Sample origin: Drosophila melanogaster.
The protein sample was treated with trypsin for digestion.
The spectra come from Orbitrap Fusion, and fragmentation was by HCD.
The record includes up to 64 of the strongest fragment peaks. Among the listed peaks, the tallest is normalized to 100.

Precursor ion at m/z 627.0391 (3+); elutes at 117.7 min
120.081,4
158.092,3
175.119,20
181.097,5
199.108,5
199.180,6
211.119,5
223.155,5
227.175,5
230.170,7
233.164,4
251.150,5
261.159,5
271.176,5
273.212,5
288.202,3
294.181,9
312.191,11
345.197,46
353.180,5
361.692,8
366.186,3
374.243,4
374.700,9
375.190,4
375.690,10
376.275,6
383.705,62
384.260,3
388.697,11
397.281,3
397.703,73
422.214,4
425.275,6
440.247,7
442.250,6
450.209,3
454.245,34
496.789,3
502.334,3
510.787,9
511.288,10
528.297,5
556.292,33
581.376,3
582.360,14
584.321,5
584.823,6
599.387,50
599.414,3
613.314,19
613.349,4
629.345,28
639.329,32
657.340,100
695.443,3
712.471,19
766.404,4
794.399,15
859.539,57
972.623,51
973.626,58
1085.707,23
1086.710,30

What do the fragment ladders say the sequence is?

For precursor m/z 627.0391 and charge 3+: neutral mass 1878.095 Da.

Beginning at water plus a proton (19.018), read the y ions from the C-terminus:
y1 175.119: +156.101 = R
y2 288.202: +113.083 = L/I
y4 502.334: +214.132 = a gap consistent with L/I + T
y5 599.387: +97.053 = P
y6 712.471: +113.084 = L/I
y7 859.539: +147.068 = F
y8 972.623: +113.084 = L/I
y9 1085.707: +113.084 = L/I
Mass difference, last y ion to MH+: 793.40 = an unassigned stretch

b-ion series, N-terminus onward, starting at 1.007 (a proton):
b1 345.197: +344.190 = D with the terminal +229.16
b2 442.250: +97.053 = P
b3 556.292: +114.042 = N
b4 657.340: +101.048 = T
b5 794.399: +137.059 = H

Putting the steps together: [+229.1629]-DPNTHLLFLP[214.132 Da]LR. This is not a full sequence. I and L are not distinguished.

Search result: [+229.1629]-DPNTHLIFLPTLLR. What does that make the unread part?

214.132 = TL (calculated 214.132)
Calculated mass 1878.093 Da; observed 1878.095 Da.

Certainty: 0.99
Ions assigned: y1 175.119, y2 288.202, y4 502.334, y5 599.387, y6 712.471, y7 859.539, y8 972.623, y9 1085.707, b1 345.197, b2 442.250, b3 556.292, b4 657.340, b5 794.399, b5++ 397.703, b6++ 454.245, b7++ 510.787, b8++ 584.321, y1-NH3 158.092, y2-NH3 271.176, y3-NH3 384.260, y5-H2O 581.376, y5-NH3 582.360, y6-NH3 695.443, b4-H2O 639.329, b5-H2O++ 388.697, a3 528.297, a4 629.345, a5 766.404, internal-PT-H2O 181.097, internal-PT 199.108, internal-LI-CO 199.180, internal-HL-CO 223.155, internal-LI 227.175, internal-IF-CO 233.164, internal-HL 251.150, internal-IF 261.159, internal-LPT-H2O 294.181, internal-LPT 312.191, internal-LIF 374.243, internal-LPTL 425.275, internal-PNTH 450.209, imm F 120.081, intact tag 230.170, b7++ isotope 511.288, b8++ isotope 584.823, y8 isotope 973.626, y9 isotope 1086.710